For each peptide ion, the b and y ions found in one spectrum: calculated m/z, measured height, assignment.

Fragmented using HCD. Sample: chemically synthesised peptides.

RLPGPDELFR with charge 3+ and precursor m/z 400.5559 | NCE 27
(175.119, 14) "y1"
(184.126, 2) "b3^2+"
(218.139, 2) "y3^2+"
(261.163, 2) "b5^2+"
(270.192, 30) "b2"
(322.187, 31) "y2"
(383.198, 2) "b7^2+"
(388.701, 13) "y6^2+"
(424.267, 100) "b4"
(435.271, 27) "y3"
(465.738, 2) "y8^2+"
(564.314, 29) "y4"
(636.346, 17) "b6"
(679.341, 37) "y5"
(765.389, 10) "b7"
(776.394, 4) "y6"
(833.415, 4) "y7"

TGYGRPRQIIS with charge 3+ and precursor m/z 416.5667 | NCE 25
(106.050, 7) "y1"
(159.076, 7) "b2"
(219.134, 1) "y2"
(458.741, 5) "b8^2+"
(463.780, 14) "y8^2+"
(515.283, 46) "b9^2+"
(545.312, 54) "y9^2+"
(571.825, 20) "b10^2+"
(573.823, 100) "y10^2+"
(713.430, 2) "y6"

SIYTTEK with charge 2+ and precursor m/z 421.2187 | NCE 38
(147.113, 100) "y1"
(201.123, 25) "b2"
(276.155, 46) "y2"
(377.203, 70) "y3"
(478.251, 56) "y4"
(641.314, 66) "y5"

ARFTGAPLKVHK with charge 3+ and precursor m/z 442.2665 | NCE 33
(147.113, 12) "y1"
(228.146, 4) "b2"
(267.145, 1) "b5^2+"
(284.172, 28) "y2"
(302.664, 4) "b6^2+"
(351.190, 3) "b7^2+"
(361.240, 21) "y6^2+"
(375.214, 2) "b3"
(383.240, 17) "y3"
(476.262, 2) "b4"
(511.335, 23) "y4"
(521.314, 4) "b10^2+"
(533.283, 71) "b5"
(589.843, 6) "b11^2+"
(604.320, 100) "b6"
(624.419, 22) "y5"
(721.472, 18) "y6"
(814.457, 9) "b8"
(942.552, 5) "b9"
(1041.620, 3) "b10"